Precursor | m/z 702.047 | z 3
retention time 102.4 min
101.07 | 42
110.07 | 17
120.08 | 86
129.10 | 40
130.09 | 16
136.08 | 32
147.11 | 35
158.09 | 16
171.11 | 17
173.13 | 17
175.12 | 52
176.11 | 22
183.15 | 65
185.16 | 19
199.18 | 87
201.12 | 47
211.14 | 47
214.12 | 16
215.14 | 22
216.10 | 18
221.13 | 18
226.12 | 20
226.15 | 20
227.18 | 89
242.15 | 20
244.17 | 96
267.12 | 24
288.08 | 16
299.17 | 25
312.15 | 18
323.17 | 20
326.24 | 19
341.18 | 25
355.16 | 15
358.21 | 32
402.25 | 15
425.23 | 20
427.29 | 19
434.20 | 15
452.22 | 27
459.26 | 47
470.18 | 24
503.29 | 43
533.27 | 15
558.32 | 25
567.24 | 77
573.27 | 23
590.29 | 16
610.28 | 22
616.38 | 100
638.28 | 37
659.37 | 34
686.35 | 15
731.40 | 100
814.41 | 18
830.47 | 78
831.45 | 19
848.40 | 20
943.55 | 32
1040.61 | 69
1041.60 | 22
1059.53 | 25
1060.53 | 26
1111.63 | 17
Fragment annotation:
ion	m/z
y_1 +R	175.12
y_3 +NI	402.25
y_4 +T	503.29
y_5 +I	616.38
y_6 +D	731.40
y_7 +V	830.47
y_8 +L	943.55
y_9 +P	1040.61
y_10 +A	1111.63
b_2 +IL	227.18
b_3 +V	326.24
b_4 +T	427.29
y_1-NH3	158.09
a_2	199.18
int(PPQ)	323.17
int(PQE)	355.16
int(PPQED)	567.24
int(PPQEDA)	638.28
Q immonium	101.07
Best candidate: ILVTPPQEDAPLVDITNIR
Reliability: 90%
Mods: none | Formula: C94H158N24O30 | Calculated mass: 2103.1576 Da | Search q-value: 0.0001 | Protein match: Transketolase (TKT, A0ABI7YVR3) | Residues: 347-365 | Species: Felis catus
Looks chimeric with: FTANVGIQIVGDDLTVTNPK (3+, m/z 701.38): y_1 147.11, y_2 244.17, y_3 358.21, b_4 434.20, y_4 459.26, b_5 533.27, y_5 558.32, b_6 590.29, y_6 659.37, y_10 1059.53

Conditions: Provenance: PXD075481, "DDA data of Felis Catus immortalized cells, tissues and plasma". Sample species: Felis catus. Conditions of this sample: material: brain tissue; health: healthy. The proteins had been digested by trypsin. MS instrument: Q Exactive HF | fragmentation: HCD.